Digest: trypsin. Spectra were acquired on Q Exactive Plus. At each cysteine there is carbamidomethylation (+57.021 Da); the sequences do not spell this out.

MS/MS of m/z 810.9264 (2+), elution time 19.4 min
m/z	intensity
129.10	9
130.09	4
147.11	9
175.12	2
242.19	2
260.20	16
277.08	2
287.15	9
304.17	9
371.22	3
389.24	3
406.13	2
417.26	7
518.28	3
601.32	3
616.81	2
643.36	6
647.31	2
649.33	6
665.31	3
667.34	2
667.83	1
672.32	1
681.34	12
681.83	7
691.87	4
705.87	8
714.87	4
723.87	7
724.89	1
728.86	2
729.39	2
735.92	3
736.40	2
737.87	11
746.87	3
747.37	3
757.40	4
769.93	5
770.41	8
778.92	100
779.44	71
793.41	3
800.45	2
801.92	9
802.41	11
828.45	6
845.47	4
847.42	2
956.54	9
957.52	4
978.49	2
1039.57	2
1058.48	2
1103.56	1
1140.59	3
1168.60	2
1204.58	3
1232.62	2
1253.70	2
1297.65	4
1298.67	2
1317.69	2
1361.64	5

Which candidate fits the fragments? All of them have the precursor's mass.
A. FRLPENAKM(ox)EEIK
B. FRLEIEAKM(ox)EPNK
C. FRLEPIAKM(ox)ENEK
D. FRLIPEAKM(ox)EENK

A. For the b and y ions, the match counts are 21 for A, 6 for B, 8 for C and 6 for D.

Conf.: firm
Marked peaks: y1 at 147.11, y2 at 260.20, y3 at 389.24, y4 at 518.28, y5 at 665.31, y6 at 793.41, y8 at 978.49, y10 at 1204.58, y11 at 1317.69, b2 at 304.17, b3 at 417.26, b5 at 643.36, b6 at 757.40, b7 at 828.45, b8 at 956.54, b9 at 1103.56, b10 at 1232.62, b10++ at 616.81, b11 at 1361.64, b11++ at 681.34, b12++ at 737.87, y1-H2O at 129.10, y1-NH3 at 130.09, y2-H2O at 242.19, y3-H2O at 371.22, y5-CH4SO at 601.32, y5-H2O at 647.31, y7-CH4SO at 800.45, y7-NH3 at 847.42, y10-CH4SO at 1140.59, b2-NH3 at 287.15, b10-CH4SO at 1168.60, b11-CH4SO at 1297.65, b11-H2O++ at 672.32, b12-H2O++ at 728.86, precursor-CH4SO++ at 778.92, precursor-H2O++ at 801.92, precursor-NH3++ at 802.41, int. M(ox)EE at 406.13